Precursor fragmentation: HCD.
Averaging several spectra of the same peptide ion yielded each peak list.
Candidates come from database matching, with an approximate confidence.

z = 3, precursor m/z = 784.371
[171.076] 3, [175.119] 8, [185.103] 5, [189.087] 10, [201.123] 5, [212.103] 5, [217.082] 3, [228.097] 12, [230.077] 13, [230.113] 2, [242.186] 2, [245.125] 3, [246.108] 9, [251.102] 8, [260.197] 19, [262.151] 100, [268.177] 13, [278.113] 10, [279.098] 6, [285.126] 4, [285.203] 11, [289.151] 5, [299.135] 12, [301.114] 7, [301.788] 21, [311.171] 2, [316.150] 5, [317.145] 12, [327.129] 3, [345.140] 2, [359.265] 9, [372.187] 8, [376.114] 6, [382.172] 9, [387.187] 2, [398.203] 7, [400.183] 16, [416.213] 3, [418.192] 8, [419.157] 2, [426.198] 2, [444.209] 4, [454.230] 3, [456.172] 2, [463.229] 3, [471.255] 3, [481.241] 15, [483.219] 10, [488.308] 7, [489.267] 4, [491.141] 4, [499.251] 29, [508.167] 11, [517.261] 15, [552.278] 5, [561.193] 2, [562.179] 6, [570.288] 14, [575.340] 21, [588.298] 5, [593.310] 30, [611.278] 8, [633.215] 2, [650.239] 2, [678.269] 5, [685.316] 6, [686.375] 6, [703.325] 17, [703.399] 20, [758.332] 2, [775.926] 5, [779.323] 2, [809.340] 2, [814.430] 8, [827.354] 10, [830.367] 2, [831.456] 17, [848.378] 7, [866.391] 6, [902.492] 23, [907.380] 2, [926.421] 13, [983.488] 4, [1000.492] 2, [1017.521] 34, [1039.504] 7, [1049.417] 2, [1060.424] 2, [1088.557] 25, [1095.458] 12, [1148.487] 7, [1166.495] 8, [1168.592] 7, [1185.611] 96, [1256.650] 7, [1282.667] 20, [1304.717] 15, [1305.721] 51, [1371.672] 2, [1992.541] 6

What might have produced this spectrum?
{"TSGATVADYNDAPADAQQSEVLK": "99%"}

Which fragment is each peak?
mz,ion
1185.61,y11
1017.52,y9
593.31,y11++
499.25,b6-H2O
1088.56,y10
902.49,y8
575.34,y5
703.40,y6
260.20,y2
831.46,y7
703.33,b8
400.18,b5-H2O
517.26,b6
570.29,b7-H2O
230.08,internal ND
1095.46,b11
299.14,b4-H2O
317.15,b4
228.10,b3-H2O
508.17,internal DYND
483.22,internal PADAQ
189.09,b2
278.11,internal YN
246.11,b3
359.27,y3
814.43,y7-NH3
611.28,internal PADAQQ
418.19,b5
251.10,internal DY-CO
1166.50,b12
848.38,b9-H2O
1256.65,y12
488.31,y4
1148.49,b12-H2O
1168.59,y11-NH3
301.11,internal NDA
279.10,internal DY
685.32,b8-H2O
866.39,b9
686.38,y6-NH3
201.12,internal TV
212.10,internal GAT-H2O
316.15,internal SEV
588.30,b7
289.15,a4
489.27,a6
444.21,internal QSEV
171.08,b2-H2O
327.13,internal QSE-H2O
217.08,internal SE
242.19,y2-H2O
1371.67,y13
230.11,internal GAT
1000.49,y9-NH3
387.19,internal TVAD
345.14,internal QSE

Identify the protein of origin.
Isoleucine--tRNA ligase (ileS, P00956), residues 865 to 887.

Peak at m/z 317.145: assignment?
Ion: b4. m/z: 317.145. Corresponds to the first 4 residues (TSGA), charge 1+.